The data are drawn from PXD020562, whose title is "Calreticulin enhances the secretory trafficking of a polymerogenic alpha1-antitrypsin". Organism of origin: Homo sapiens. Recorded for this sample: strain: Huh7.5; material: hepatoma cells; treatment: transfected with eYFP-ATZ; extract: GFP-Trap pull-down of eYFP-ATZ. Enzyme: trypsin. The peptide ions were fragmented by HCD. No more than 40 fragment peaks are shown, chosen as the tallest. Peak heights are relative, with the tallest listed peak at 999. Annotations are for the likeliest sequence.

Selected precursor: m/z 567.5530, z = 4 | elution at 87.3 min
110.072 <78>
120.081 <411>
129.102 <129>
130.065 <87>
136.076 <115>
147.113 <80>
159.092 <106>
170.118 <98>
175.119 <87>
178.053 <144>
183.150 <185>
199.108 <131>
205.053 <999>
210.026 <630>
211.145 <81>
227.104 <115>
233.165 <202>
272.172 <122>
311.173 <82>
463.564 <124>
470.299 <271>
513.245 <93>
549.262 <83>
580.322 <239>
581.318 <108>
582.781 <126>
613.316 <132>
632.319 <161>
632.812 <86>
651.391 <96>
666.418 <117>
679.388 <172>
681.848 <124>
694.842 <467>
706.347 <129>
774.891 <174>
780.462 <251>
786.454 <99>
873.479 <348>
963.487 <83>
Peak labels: 147.113 [y1], 963.487 [y8], 694.842 [y12^2+], 463.564 [y12^3+], 470.299 [b4], 666.418 [b6], 780.462 [b7], 129.102 [y1-18], 580.322 [b11-17^2+], 311.173 [internal PVN]
Rank 1: KEVIPVNVPEAQEEMKEVAK (very likely)
Elemental formula: C99H167N25O33S | Monoisotopic mass: 2266.1879 Da | Mass error: -2.2 ppm | Intensity explained: 25% | Bond coverage: 6 of 19 | From protein: Bifunctional glutamate/proline--tRNA ligase (EPRS1, P07814) | Protein positions: 513-532 | Species: Homo sapiens | Observed mass: 2266.183 Da